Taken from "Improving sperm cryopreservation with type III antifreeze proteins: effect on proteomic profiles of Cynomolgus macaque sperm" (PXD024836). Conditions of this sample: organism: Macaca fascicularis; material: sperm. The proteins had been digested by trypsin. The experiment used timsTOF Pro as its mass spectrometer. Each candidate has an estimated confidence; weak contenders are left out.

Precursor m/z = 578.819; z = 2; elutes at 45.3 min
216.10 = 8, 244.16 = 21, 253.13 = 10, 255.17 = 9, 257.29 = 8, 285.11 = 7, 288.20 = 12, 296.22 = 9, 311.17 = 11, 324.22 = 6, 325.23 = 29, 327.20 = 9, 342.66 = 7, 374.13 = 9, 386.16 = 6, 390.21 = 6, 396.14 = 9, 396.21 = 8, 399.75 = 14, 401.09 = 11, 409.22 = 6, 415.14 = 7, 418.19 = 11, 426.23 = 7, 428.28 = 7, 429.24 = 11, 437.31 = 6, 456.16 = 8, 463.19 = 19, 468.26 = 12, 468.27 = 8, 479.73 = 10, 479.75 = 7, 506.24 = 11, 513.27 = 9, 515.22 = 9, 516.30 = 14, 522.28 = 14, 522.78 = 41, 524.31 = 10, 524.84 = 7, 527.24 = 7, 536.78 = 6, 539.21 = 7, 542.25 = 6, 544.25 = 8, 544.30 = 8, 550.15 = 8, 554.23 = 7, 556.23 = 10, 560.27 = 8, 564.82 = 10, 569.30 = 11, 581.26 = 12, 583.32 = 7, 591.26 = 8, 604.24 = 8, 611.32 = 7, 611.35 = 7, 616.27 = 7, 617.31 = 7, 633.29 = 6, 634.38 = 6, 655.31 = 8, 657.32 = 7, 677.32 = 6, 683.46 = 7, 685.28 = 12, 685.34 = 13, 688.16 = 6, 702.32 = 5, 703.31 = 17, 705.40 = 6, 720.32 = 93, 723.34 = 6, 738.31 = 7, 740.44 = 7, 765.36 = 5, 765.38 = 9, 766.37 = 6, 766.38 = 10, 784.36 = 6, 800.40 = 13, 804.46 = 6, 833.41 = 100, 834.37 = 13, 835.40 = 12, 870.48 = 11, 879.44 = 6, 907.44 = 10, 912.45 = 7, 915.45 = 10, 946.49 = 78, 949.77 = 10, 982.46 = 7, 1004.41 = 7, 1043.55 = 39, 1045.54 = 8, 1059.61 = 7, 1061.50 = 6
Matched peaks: y2 (244.16), y5 (633.29), y6 (720.32), y7 (833.41), y8 (946.49), y9 (1043.55), y9²⁺ (522.28), b3 (324.22), b4 (437.31), y3-H2O (327.20), y5-NH3 (616.27), y6-H2O (702.32), y9-H2O²⁺ (513.27), b6-H2O (634.38), a3 (296.22)
Candidate: IPLISQC[+57.0215]TPK
Certainty: 0.99
Competing matches: none in contention
Modified residues: carbamidomethylation on C7
Formula: C51H89N13O15S
Share of listed intensity explained: 34%
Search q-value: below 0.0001
Precursor neutral mass: 1155.623 Da
Cleavage: one end was not made by the enzyme
Order taken from the database: Q6-T8, P9-K10